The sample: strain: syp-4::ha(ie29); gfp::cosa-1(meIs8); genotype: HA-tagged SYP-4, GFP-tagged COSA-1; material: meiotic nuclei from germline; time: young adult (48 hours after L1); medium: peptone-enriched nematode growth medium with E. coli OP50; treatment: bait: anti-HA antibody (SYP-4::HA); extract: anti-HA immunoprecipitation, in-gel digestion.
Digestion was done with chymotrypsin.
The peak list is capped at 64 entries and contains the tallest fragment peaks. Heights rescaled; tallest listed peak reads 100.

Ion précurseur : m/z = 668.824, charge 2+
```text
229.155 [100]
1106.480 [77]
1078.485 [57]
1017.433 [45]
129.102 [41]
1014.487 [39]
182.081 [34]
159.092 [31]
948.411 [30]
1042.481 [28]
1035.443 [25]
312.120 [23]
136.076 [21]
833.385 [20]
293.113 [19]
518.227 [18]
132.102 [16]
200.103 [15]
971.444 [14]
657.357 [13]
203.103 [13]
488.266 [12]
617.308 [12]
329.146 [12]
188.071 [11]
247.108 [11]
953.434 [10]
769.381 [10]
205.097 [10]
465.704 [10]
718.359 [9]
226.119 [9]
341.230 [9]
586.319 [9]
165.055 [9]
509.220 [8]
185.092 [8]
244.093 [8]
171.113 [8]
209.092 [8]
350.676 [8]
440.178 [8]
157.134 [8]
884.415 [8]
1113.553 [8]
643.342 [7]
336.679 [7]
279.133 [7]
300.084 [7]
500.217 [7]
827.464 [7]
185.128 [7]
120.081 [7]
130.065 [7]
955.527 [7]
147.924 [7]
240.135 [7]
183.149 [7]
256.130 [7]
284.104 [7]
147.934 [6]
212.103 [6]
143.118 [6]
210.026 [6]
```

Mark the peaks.
132.102 -> y1, 341.230 -> b3, 488.266 -> b4, 617.308 -> b5, 718.359 -> b6, 833.385 -> b7, 948.411 -> b8, 1035.443 -> b9, 518.227 -> b9^2+, 1106.480 -> b10, 350.676 -> b6-H2O^2+, 769.381 -> b7-CH4SO, 884.415 -> b8-CH4SO, 465.704 -> b8-H2O^2+, 971.444 -> b9-CH4SO, 1017.433 -> b9-H2O, 509.220 -> b9-H2O^2+, 1042.481 -> b10-CH4SO, 1078.485 -> a10

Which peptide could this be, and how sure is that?
RIAM[+15.9949]ETDDSAVL [99%]

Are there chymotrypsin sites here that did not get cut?
No site was missed.

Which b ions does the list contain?
b3, b4, b5, b6, b7, b8, b9 and b10.

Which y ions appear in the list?
y1.

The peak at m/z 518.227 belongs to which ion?
Ion b9^2+ is the peak at m/z 518.227: the first 9 residues (RIAMETDDS), charge 2+.